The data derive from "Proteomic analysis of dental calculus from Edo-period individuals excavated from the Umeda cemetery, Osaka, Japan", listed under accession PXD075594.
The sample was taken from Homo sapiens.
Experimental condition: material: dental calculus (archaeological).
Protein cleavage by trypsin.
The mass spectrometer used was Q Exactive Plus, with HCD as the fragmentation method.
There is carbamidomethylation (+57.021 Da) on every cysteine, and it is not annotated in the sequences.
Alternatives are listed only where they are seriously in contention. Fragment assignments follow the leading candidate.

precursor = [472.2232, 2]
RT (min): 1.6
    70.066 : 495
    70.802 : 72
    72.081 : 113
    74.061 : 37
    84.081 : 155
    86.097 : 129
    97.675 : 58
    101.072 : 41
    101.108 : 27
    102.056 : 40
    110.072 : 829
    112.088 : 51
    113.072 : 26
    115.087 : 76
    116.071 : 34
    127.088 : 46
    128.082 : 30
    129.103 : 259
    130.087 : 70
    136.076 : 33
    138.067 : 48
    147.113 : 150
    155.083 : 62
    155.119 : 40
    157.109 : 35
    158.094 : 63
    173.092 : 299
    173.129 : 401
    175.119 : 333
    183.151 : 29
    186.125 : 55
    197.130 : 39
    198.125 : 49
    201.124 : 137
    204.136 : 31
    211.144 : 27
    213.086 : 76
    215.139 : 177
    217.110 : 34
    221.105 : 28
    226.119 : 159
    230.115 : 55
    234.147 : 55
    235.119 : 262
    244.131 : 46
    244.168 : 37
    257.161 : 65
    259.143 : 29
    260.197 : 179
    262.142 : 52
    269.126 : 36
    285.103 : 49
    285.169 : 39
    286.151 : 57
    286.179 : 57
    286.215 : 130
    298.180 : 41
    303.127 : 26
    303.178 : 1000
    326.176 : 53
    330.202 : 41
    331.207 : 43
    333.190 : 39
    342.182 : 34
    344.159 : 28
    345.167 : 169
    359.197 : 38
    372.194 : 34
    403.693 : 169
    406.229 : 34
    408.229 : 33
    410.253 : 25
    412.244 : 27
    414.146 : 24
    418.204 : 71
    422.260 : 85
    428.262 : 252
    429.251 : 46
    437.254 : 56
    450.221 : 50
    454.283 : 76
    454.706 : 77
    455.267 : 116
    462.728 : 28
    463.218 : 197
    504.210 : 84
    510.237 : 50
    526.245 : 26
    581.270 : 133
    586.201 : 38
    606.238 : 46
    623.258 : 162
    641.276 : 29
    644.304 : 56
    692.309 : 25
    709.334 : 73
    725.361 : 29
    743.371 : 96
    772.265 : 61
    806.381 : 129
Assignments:
y1 175.12
y2 303.18
y3 418.20
y4 581.27
y5 709.33
y6 806.38
y6^2 403.69
b2 235.12
b4 526.25
b5 641.28
y1-H2O 157.11
y1-NH3 158.09
y2-H2O 285.17
y2-NH3 286.15
y5-NH3 692.31
b2-H2O 217.11
b3-H2O 345.17
b5-H2O 623.26
p-H2O^2 463.22
internal PQ-CO 198.13
internal PQ 226.12
internal PQYN(+0.98) 504.21
P immonium 70.07
Q immonium 101.07
H immonium 110.07
R-NH3 immonium 112.09
Y immonium 136.08
Leading candidate: HPQYN(+0.98)QR
Reliability: secure
Elemental formula: C40H58N14O13
Monoisotopic mass: 942.4308 Da
Error: +1.1 ppm
Intensity explained: 48%
Cleavages seen: 6 of 6
Protein's organism: Homo sapiens
Neutral mass: 942.432 Da